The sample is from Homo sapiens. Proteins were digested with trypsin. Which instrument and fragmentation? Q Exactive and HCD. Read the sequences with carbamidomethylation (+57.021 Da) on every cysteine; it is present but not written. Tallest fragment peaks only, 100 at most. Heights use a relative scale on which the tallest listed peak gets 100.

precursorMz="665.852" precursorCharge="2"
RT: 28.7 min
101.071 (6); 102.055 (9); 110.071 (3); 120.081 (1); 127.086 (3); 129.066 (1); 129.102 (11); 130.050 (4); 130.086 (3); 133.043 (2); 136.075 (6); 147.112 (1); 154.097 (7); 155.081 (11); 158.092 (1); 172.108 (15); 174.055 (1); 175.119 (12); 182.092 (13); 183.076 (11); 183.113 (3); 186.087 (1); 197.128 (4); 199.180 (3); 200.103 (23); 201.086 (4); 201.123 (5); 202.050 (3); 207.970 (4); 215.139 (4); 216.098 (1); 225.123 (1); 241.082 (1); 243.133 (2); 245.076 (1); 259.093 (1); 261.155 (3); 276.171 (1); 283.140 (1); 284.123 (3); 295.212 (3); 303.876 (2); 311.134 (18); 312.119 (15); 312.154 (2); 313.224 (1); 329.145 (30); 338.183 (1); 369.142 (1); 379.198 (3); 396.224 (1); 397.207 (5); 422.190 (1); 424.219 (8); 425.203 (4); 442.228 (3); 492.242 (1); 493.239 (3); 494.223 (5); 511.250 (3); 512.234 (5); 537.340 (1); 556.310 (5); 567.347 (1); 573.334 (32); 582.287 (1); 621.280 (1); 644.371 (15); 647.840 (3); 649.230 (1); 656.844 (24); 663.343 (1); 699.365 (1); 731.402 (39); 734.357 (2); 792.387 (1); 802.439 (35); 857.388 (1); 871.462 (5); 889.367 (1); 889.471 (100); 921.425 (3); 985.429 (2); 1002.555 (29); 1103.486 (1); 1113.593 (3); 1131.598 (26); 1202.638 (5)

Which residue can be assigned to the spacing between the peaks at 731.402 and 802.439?
Here the gap is 71.037, a match for alanine (A) with its residue mass of 71.037.

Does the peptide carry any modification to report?
Nope.

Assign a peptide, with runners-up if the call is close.
QAEISASAPTSLR [0.99]

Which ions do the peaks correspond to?
y9	889.471
y7	731.402
y8	802.439
y5	573.334
b3	329.145
y10	1002.555
y11	1131.598
precursor-18^2+	656.844
b2	200.103
b3-18	311.134
b3-17	312.119
y6	644.371
a2	172.108
b2-18	182.092
y1	175.119
b2-17	183.076
imm. E	102.055
b4-18	424.219
a1	101.071
y12	1202.638
y9-18	871.462
b5-17	512.234
y5-17	556.310
int IS	201.123
int EI-28	215.139
b4-17	425.203
int AE	201.086
b4	442.228
y11-18	1113.593
int IS-18	183.113
b5-18	511.250
int EI	243.133
y1-17	158.092
int EI-18	225.123
b6-18	582.287

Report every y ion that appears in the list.
y1, y5, y6, y7, y8, y9, y10, y11 and y12.

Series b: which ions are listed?
b2, b3 and b4.